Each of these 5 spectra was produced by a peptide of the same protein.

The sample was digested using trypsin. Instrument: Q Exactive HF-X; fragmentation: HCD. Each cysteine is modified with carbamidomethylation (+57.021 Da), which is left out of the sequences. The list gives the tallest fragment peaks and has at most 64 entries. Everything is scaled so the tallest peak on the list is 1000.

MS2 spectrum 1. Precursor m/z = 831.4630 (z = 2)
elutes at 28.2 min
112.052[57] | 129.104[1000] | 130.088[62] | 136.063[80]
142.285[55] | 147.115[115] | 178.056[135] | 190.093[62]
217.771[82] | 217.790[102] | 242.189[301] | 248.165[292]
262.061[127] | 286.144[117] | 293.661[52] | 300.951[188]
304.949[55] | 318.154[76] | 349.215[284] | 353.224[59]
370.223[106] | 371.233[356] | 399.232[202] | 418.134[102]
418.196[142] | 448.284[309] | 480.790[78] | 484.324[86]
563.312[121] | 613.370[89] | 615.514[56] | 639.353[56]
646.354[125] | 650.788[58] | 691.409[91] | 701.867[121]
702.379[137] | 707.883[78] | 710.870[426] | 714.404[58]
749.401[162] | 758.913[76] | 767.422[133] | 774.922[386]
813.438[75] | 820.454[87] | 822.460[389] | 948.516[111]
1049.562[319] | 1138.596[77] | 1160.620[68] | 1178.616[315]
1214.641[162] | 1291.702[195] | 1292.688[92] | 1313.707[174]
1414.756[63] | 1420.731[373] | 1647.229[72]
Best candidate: IKEIETQEKDVTTK, probability 99%
Explained peaks: 147.115 is y1+, 248.165 is y2+, 349.215 is y3+, 448.284 is y4+, 563.312 is y5+, 691.409 is y6+, 820.454 is y7+, 948.516 is y8+, 1049.562 is y9+, 1178.616 is y10+, 1291.702 is y11+, 646.354 is y11++, 1420.731 is y12+, 710.870 is y12++, 774.922 is y13++, 242.189 is b2+, 371.233 is b3+, 484.324 is b4+, 613.370 is b5+, 714.404 is b6+, 1214.641 is b10+, 1313.707 is b11+, 1414.756 is b12+, 707.883 is b12++, 129.104 is y1-H2O+, 130.088 is y1-NH3+, 701.867 is y12-H2O++, 353.224 is b3-H2O+, 749.401 is b13-H2O++, 822.460 is precursor-H2O++

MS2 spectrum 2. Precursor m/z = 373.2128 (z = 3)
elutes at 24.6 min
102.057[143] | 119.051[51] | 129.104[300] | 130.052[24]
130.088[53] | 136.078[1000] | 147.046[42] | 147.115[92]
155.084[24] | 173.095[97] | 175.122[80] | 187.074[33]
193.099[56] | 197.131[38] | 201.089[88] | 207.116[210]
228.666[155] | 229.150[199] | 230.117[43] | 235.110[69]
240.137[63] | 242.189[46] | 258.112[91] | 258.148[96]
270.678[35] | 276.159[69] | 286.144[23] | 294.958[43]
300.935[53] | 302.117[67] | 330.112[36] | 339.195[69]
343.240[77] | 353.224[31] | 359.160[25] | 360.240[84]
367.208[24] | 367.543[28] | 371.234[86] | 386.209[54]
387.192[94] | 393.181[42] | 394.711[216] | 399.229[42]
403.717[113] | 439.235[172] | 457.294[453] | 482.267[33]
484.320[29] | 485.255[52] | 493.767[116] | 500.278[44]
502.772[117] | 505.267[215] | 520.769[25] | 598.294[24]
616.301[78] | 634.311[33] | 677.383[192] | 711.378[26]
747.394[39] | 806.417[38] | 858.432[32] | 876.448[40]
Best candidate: IKEIETQEK, probability 99%
Explained peaks: 147.115 is y1+, 276.159 is y2+, 505.267 is y4+, 634.311 is y5+, 747.394 is y6+, 876.448 is y7+, 502.772 is y8++, 242.189 is b2+, 371.234 is b3+, 484.320 is b4+, 129.104 is y1-H2O+, 130.088 is y1-NH3+, 258.148 is y2-H2O+, 386.209 is y3-H2O+, 387.192 is y3-NH3+, 616.301 is y5-H2O+, 858.432 is y7-H2O+, 493.767 is y8-H2O++, 353.224 is b3-H2O+, 343.240 is a3+, 367.208 is precursor-H2O+++, 359.160 is int. ETQ, 500.278 is int. KEIE, 102.057 is Imm-E, 367.543 is precursor-H2O+++ isotope

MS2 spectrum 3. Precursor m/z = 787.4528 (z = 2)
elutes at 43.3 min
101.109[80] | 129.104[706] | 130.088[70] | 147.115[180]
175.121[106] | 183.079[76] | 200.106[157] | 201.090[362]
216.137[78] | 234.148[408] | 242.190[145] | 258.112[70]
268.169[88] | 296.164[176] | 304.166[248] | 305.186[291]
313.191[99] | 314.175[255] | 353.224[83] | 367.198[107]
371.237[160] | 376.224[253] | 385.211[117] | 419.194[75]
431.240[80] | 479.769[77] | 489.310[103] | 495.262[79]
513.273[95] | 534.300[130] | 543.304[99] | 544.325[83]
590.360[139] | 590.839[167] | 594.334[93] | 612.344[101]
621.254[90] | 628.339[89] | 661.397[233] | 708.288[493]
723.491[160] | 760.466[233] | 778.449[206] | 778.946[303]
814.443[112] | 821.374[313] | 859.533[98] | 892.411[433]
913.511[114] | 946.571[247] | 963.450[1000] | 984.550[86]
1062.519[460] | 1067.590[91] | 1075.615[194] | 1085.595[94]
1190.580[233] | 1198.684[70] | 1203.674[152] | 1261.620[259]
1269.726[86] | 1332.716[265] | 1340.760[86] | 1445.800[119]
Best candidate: KLEQESVVATLAASK, probability 99%
Explained peaks: 147.115 is y1+, 234.148 is y2+, 305.186 is y3+, 376.224 is y4+, 489.310 is y5+, 590.360 is y6+, 661.397 is y7+, 760.466 is y8+, 859.533 is y9+, 946.571 is y10+, 1075.615 is y11+, 1203.674 is y12+, 1332.716 is y13+, 1445.800 is y14+, 242.190 is b2+, 371.237 is b3+, 628.339 is b5+, 814.443 is b7+, 913.511 is b8+, 984.550 is b9+, 1085.595 is b10+, 543.304 is b10++, 1198.684 is b11+, 1269.726 is b12+, 1340.760 is b13+, 129.104 is y1-H2O+, 130.088 is y1-NH3+, 216.137 is y2-H2O+, 353.224 is b3-H2O+, 1067.590 is b10-H2O+, 534.300 is b10-H2O++, 590.839 is b11-H2O++, 101.109 is a1+, 778.449 is precursor-H2O++, 778.946 is precursor-NH3++, 258.112 is int. EQ
Probably co-isolated: EAIAQVAAISSDDER (2+), giving 175.121 is y1+, 201.090 is b2+, 304.166 is y2+, 314.175 is b3+, 385.211 is b4+, 419.194 is y3+, 513.273 is b5+, 612.344 is b6+, 621.254 is y5+, 708.288 is y6+, 821.374 is y7+, 892.411 is y8+, 963.450 is y9+, 1062.519 is y10+, 1190.580 is y11+, 1261.620 is y12+

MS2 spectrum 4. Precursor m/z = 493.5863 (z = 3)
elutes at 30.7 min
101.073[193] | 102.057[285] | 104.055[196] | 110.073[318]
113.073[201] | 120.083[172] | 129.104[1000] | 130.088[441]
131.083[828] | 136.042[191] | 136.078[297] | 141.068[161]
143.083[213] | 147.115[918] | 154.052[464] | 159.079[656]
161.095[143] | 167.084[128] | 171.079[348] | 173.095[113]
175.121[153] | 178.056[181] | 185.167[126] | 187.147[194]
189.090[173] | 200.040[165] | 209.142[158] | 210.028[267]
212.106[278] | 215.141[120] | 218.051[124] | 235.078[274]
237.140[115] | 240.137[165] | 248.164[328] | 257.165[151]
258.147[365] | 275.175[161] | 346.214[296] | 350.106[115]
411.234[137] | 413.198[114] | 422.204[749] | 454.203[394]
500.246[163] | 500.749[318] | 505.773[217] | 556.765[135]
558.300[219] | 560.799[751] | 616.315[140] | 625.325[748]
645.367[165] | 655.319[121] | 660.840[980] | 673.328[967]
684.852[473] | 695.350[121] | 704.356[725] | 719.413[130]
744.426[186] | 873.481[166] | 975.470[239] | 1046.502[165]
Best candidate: ASAEGERDGFIAQK, probability 99%
Explained peaks: 147.115 is y1+, 275.175 is y2+, 346.214 is y3+, 560.799 is y10++, 625.325 is y11++, 660.840 is y12++, 704.356 is y13++, 159.079 is b2+, 129.104 is y1-H2O+, 130.088 is y1-NH3+, 257.165 is y2-H2O+, 258.147 is y2-NH3+, 616.315 is y11-H2O++, 695.350 is y13-H2O++, 141.068 is b2-H2O+, 212.106 is b3-H2O+, 131.083 is a2+, 101.073 is Imm-Q, 102.057 is Imm-E, 120.083 is Imm-F

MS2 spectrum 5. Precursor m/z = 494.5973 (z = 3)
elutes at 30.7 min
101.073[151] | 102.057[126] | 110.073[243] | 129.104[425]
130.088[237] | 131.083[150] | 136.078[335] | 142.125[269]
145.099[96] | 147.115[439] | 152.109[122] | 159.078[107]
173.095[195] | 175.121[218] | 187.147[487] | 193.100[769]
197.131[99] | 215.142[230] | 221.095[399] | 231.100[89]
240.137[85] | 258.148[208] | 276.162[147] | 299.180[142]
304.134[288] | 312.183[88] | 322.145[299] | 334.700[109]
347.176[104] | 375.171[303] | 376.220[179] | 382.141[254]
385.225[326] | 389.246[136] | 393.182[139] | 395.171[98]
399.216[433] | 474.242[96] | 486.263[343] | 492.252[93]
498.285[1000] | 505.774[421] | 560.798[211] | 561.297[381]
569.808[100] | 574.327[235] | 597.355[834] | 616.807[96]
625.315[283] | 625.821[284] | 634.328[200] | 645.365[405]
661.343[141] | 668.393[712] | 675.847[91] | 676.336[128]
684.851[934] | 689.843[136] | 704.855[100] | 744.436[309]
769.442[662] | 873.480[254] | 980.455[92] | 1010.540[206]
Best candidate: LTEQHEVAGQLEK, probability 99%
Explained peaks: 147.115 is y1+, 276.162 is y2+, 389.246 is y3+, 574.327 is y5+, 645.365 is y6+, 744.436 is y7+, 873.480 is y8+, 1010.540 is y9+, 505.774 is y9++, 569.808 is y10++, 634.328 is y11++, 684.851 is y12++, 215.142 is b2+, 129.104 is y1-H2O+, 130.088 is y1-NH3+, 258.148 is y2-H2O+, 560.798 is y10-H2O++, 561.297 is y10-NH3++, 625.315 is y11-H2O++, 675.847 is y12-H2O++, 676.336 is y12-NH3++, 197.131 is b2-H2O+, 474.242 is b9-H2O++, 187.147 is a2+, 395.171 is int. EQH, 101.073 is Imm-Q, 102.057 is Imm-E, 110.073 is Imm-H, 625.821 is y11-H2O++ isotope

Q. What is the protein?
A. NlpC/P60 family protein (RAK27_03750, A0AAW9JR37, Carnobacterium maltaromaticum).

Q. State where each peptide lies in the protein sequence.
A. IKEIETQEK (41-49), IKEIETQEKDVTTK (41-54), LTEQHEVAGQLEK (172-184), KLEQESVVATLAASK (193-207), ASAEGERDGFIAQK (208-221).

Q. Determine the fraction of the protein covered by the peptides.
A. Sequence coverage is 14% (56 of 397 residues).